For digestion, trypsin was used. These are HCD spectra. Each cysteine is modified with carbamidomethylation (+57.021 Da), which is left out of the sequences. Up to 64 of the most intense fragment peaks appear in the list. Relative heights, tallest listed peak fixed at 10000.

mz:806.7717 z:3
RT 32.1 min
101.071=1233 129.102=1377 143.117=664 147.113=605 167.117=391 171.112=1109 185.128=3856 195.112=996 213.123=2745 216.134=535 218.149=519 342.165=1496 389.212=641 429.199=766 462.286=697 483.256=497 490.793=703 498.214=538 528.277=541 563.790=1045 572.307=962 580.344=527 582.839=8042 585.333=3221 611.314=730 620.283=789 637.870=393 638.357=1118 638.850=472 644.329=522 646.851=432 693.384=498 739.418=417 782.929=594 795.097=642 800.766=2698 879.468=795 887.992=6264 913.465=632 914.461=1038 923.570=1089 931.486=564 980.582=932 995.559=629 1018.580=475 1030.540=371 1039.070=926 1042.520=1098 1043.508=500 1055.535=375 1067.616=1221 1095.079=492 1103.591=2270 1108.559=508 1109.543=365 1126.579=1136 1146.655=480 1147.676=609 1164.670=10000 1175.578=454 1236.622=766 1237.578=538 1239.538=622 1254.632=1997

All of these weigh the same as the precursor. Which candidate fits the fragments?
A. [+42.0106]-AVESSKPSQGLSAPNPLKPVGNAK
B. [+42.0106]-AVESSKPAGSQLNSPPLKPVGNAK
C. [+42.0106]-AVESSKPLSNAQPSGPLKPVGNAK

Best fit: C
b and y ions matched: 17 for A, 15 for B and 27 for C.

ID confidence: 99%
Fragment assignments:
147.113 → y1
218.149 → y2
389.212 → y4
195.112 → y4^2+
585.333 → y6
923.570 → y9
462.286 → y9^2+
980.582 → y10
490.793 → y10^2+
1067.616 → y11
1164.670 → y12
582.839 → y12^2+
739.418 → y15^2+
782.929 → y16^2+
887.992 → y18^2+
995.559 → y20^2+
1039.070 → y21^2+
1103.591 → y22^2+
213.123 → b2
342.165 → b3
429.199 → b4
644.329 → b6
1055.535 → b10
528.277 → b10^2+
1126.579 → b11
563.790 → b11^2+
1254.632 → b12
129.102 → y1-H2O
1146.655 → y12-H2O
637.870 → y13-H2O^2+
638.357 → y13-NH3^2+
879.468 → y18-NH3^2+
1095.079 → y22-NH3^2+
498.214 → b5-H2O
1108.559 → b11-H2O
1109.543 → b11-NH3
1236.622 → b12-H2O
185.128 → a2
800.766 → precursor-H2O^3+
216.134 → int. SK
483.256 → int. PLSNA
580.344 → int. PSGPLK
611.314 → int. PLSNAQ
101.071 → imm(Q)